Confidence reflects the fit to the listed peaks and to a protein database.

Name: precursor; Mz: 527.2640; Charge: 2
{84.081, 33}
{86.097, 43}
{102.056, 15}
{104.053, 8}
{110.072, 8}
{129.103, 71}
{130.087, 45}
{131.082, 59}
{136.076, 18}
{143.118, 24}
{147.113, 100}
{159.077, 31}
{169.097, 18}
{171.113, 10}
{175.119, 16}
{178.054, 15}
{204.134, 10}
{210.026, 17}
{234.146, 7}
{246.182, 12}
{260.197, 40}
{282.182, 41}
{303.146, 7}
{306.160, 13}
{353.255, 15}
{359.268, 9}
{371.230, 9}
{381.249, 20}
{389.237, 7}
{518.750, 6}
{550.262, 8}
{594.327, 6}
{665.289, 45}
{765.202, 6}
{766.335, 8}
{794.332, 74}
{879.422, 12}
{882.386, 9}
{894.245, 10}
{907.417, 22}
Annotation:
y1 +K	147.113
y2 +L	260.197
y3 +E	389.237
b4	550.262
b5 +D	665.289
b6 +E	794.332
b7 +L	907.417
y1-18	129.103
y1-17	130.087
y3-18	371.230
b2-17	303.146
a6	766.335
a7	879.422
prec-17^2	518.750
imm(K-17)	84.081
imm(L/I)	86.097
imm(E)	102.056
imm(Y)	136.076
Suggested sequence: YRTEDELK
Conf.: 0.99
Mods: none; Chemical formula: C45H72N12O17; Monoisotopic mass: 1052.5138 Da; Error: -0.4 ppm; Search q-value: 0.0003; Order not fixed by the main ion series: Y1-E4

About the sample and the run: Derived from Ectocarpus siliculosus. Sample details: strain: Ec32; material: histones from isolated nuclei; extract: acid-extracted histones, SDS-PAGE gel band, protease digest. The enzyme used for digestion was trypsin. Acquisition details: instrument Q Exactive HF-X, fragmentation HCD.